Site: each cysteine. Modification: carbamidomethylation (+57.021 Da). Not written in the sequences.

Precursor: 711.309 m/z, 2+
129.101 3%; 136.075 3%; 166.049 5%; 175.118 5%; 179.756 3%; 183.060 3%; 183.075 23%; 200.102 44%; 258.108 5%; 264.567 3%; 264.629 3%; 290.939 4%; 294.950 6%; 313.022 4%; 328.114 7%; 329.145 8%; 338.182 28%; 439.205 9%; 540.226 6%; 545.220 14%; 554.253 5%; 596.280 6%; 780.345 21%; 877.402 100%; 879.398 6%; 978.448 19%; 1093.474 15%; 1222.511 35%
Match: AQEDTPPETDYR
Confidence in the match: near certain
Modified residues: none; Formula: C59H88N16O25; Calculated mass: 1420.6107 Da; Share of listed intensity explained: 87%; Protein: Ubiquitin carboxyl-terminal hydrolase 25 (USP25, Q9UHP3); Location: 792-803; Measured neutral mass: 1420.603 Da
Matched peaks: [(136.075, "imm(Y)"), (175.118, "y1"), (183.075, "b2-NH3"), (200.102, "b2"), (258.108, "internal-QE"), (329.145, "b3"), (338.182, "y2"), (439.205, "y7^2"), (540.226, "internal-PPETD"), (545.220, "b5"), (554.253, "y4"), (780.345, "y6"), (877.402, "y7"), (978.448, "y8"), (1093.474, "y9"), (1222.511, "y10")]

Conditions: The sample material stems from Homo sapiens. Ions fragmented via HCD.